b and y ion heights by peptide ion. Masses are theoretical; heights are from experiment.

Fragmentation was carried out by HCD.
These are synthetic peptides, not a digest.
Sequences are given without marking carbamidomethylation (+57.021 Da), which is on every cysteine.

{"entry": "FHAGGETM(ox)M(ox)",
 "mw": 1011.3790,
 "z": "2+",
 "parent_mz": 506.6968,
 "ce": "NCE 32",
 "productMz": [166.0532,285.1346,313.0887,350.6561,356.1717,413.1932,414.1363,470.2146,599.2573,700.3049,728.2590,847.3403],
 "height": [100,90,32,1,30,4,10,6,22,28,3,15],
 "annotation": ["y1","b2","y2","b7++","b3","b4","y3","b5","b6","b7","y7","b8"]}

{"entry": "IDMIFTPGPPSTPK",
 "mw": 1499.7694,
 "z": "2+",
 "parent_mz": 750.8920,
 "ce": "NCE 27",
 "productMz": [147.1128,229.1183,244.1656,360.1588,390.7162,473.2428,620.3112,626.3508,683.3723,694.3500,721.3589,780.4250,881.4727,1028.5411,1141.6252,1272.6656],
 "height": [1,14,5,43,4,10,5,9,6,1,4,100,37,64,10,4],
 "annotation": ["y1","b2","y2","b3","y8++","b4","b5","y6","y7","y13++","b6","y8","y9","y10","y11","y12"]}

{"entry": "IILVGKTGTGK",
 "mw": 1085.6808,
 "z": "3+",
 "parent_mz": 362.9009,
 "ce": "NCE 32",
 "productMz": [147.1128,204.1343,227.1754,296.1767,305.1819,324.6874,362.2034,374.2216,430.7636,463.2511,591.3461,648.3675,747.4359,860.5200],
 "height": [7,13,32,3,10,11,22,21,7,48,9,100,38,4],
 "annotation": ["y1","y2","b2","y6++","y3","y7++","y4","y8++","y9++","y5","y6","y7","y8","y9"]}

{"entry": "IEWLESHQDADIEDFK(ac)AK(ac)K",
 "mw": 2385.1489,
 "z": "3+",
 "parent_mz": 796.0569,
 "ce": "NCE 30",
 "productMz": [147.1128,243.1339,279.6841,317.2183,353.2183,388.2554,410.7318,429.2133,475.2531,531.7951,542.2973,558.3610,569.7618,605.2804,662.7938,671.3399,705.4294,814.8994,820.4564,858.4154,895.4308,922.9367,949.4989,979.4787,1023.4894,1062.5830,1072.5184,1137.0397,1138.5164,1177.6100,1209.5535,1248.6471,1324.5804,1363.6740,1437.6644,1491.7325,1681.7340,1715.8235],
 "height": [24,100,2,47,7,58,1,36,2,2,5,36,2,2,19,1,50,20,74,22,2,29,84,34,6,24,88,24,11,21,8,10,55,13,6,8,2,1],
 "annotation": ["y1","b2","y4++","y2","y5++","y3","y6++","b3","y7++","y8++","b4","y4","b9++","b10++","b11++","b5","y5","y13++","y6","y14++","b7","y15++","y7","y16++","b8","y8","y17++","y18++","b9","y9","b10","y10","b11","y11","b12","y12","b14","y14"]}